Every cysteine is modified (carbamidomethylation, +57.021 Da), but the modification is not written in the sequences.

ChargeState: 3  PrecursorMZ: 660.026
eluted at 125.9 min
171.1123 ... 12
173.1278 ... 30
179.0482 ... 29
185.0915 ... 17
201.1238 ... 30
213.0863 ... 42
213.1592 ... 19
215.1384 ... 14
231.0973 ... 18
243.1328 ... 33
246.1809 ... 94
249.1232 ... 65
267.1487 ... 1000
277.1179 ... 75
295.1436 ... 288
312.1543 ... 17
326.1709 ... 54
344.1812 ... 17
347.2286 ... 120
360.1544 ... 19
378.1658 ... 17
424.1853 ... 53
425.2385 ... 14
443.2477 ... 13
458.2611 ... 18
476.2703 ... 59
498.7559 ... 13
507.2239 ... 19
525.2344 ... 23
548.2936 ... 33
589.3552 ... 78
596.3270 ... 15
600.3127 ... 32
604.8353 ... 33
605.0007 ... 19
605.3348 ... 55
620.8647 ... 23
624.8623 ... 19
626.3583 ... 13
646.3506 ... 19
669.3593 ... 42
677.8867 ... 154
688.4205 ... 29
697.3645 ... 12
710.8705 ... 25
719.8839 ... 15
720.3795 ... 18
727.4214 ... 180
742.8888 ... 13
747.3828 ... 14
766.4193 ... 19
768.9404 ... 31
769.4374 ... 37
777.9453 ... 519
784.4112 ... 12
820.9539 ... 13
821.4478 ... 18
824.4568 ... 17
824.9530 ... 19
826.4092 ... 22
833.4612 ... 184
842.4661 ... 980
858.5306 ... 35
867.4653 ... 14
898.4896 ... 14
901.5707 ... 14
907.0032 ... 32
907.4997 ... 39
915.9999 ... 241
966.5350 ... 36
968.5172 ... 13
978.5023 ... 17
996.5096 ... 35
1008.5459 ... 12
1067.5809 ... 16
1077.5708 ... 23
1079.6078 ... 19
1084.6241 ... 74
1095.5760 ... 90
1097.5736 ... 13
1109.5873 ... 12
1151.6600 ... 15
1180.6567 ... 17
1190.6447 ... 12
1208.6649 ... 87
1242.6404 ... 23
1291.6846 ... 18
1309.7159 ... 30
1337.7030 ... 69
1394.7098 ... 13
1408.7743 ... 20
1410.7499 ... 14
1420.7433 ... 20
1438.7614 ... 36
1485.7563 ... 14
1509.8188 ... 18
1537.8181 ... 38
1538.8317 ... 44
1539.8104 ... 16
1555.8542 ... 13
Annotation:
267.1487 → a2
842.4661 → y15(2+)
777.9453 → y14(2+)
295.1436 → b2
915.9999 → y16(2+)
833.4612 → y15-H2O(2+)
727.4214 → y13(2+)
677.8867 → y12(2+)
347.2286 → y3
246.1809 → y2
589.3552 → y5
277.1179 → internal-FE
1084.6241 → y10
249.1232 → internal-FE-CO
476.2703 → y4
326.1709 → internal-LET-H2O
424.1853 → b3
213.0863 → internal-ET-H2O
907.4997 → y16-H2O(2+) iso1
769.4374 → y14-NH3(2+)
858.5306 → y8
243.1328 → internal-LE
907.0032 → y16-H2O(2+)
768.9404 → y14-H2O(2+)
173.1278 → internal-TV-CO
201.1238 → internal-TV
688.4205 → y6
525.2344 → b4
620.8647 → y11(2+)
507.2239 → b4-H2O
213.1592 → internal-LV
360.1544 → internal-FET-H2O
458.2611 → y4-H2O
231.0973 → internal-ET
344.1812 → internal-LET
378.1658 → internal-FET
215.1384 → internal-LE-CO
443.2477 → internal-VLET
171.1123 → internal-GL
Proposed sequence: FFETVNRPEGLVLETVK
Confidence in the match: high, 99%
PTMs: none; Elemental formula: C91H144N22O27; Monoisotopic mass: 1977.0571 Da; Share of listed intensity explained: 77%; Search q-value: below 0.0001

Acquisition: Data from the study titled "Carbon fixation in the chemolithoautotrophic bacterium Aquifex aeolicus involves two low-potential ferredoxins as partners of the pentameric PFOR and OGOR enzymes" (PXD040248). The sample was sourced from Aquifex aeolicus. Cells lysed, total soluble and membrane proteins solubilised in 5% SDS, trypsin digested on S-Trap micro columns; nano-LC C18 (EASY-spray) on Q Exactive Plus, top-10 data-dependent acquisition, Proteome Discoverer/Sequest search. Sample details: strain: VF5; material: cells; medium: SME mineral medium with thiosulfate under H2/CO2; time: late exponential phase; extract: total protein extract (5% SDS), S-Trap digestion. Digestion was done with trypsin. The technique used to fragment the peptides was HCD.